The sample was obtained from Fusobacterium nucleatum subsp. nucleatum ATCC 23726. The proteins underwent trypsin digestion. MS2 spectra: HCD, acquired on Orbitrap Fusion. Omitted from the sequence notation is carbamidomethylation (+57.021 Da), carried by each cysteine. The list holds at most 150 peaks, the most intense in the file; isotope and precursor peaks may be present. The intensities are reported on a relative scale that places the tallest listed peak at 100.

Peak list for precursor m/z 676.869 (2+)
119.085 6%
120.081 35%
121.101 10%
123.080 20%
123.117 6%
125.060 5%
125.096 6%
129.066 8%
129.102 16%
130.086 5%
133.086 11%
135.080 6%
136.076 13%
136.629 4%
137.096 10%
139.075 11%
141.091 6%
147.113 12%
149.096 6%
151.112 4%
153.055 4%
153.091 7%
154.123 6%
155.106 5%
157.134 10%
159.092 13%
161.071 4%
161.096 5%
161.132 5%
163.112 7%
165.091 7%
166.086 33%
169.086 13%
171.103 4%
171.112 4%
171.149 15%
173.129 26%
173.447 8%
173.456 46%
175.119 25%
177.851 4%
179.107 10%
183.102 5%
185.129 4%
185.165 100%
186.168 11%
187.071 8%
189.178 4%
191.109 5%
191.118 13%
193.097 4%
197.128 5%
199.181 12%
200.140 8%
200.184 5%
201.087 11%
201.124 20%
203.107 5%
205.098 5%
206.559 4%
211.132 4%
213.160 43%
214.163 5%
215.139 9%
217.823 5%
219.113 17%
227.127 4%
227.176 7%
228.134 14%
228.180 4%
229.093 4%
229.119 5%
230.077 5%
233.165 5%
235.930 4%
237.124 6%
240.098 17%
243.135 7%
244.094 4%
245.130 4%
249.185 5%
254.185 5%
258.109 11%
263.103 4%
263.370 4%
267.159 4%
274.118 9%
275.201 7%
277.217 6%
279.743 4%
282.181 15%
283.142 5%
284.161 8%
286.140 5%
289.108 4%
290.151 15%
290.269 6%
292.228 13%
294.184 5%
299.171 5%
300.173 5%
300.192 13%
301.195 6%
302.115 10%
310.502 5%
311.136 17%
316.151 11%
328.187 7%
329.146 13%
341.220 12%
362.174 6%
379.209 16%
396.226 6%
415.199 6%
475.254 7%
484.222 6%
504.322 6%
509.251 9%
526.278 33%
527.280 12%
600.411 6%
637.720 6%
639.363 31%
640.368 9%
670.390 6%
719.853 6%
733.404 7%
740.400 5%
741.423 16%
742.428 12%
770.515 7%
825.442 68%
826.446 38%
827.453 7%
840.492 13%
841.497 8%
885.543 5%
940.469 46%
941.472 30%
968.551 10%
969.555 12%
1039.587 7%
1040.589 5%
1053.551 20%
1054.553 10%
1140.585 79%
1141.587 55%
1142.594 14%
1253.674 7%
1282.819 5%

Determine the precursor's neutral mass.
1351.723 Da, from (m/z − 1.00728) × 2.

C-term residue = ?
Arginine (R).

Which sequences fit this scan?
* VLSLDWLFGFR (prob. 99%)

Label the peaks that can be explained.
175.12 = y1; 379.21 = y3; 526.28 = y4; 639.36 = y5; 825.44 = y6; 940.47 = y7; 1053.55 = y8; 1140.59 = y9; 1253.67 = y10; 213.16 = b2; 300.19 = b3; 509.25 = y4-NH3; 282.18 = b3-H2O; 185.17 = a2; 173.13 = int. LS-CO; 201.12 = int. LS; 205.10 = int. FG; 229.12 = int. LD; 274.12 = int. DW-CO; 300.17 = int. WL; 302.12 = int. DW; 316.15 = int. SLD; 415.20 = int. LDW; 120.08 = F immonium; 159.09 = W immonium; 186.17 = a2 isotope; 214.16 = b2 isotope; 301.20 = b3 isotope; 527.28 = y4 isotope; 640.37 = y5 isotope; 826.45 = y6 isotope; 827.45 = y6 2nd isotope; 941.47 = y7 isotope; 1054.55 = y8 isotope; 1141.59 = y9 isotope; 1142.59 = y9 2nd isotope

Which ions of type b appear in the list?
b2 and b3.